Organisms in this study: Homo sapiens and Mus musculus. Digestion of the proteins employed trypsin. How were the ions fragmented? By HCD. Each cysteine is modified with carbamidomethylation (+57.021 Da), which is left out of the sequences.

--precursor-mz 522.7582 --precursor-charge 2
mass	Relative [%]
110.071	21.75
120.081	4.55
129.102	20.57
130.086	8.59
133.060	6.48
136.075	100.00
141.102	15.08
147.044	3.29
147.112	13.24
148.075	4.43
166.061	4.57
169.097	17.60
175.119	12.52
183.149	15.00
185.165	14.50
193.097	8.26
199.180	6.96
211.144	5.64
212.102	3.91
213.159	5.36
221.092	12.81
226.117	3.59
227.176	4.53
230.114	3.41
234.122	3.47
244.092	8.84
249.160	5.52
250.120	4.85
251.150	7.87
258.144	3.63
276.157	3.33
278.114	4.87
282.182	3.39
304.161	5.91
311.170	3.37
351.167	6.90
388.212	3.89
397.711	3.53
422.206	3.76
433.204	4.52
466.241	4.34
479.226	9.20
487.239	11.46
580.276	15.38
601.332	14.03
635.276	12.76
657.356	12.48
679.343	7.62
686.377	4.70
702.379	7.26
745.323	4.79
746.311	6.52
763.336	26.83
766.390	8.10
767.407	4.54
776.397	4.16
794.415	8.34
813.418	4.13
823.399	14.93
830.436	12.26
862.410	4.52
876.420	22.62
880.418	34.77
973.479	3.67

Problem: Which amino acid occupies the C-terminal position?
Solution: It is arginine (R).

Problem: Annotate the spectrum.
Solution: 175.12 [y1], 304.16 [y2], 433.20 [y3], 635.28 [y4], 763.34 [y5], 876.42 [y6], 973.48 [y7], 487.24 [y7++], 169.10 [b2], 282.18 [b3], 745.32 [y5-H2O], 746.31 [y5-NH3], 141.10 [a2]

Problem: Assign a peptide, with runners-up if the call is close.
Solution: APIQW(+15.99)EER (high, 90%)

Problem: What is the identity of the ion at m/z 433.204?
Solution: The ion at m/z 433.204 is y3, corresponding to the last 3 residues (EER), charge 1+.

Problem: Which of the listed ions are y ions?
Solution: y1, y2, y3, y4, y5, y6 and y7.

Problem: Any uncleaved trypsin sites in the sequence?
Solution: Zero.

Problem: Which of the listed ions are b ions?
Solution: b2 and b3.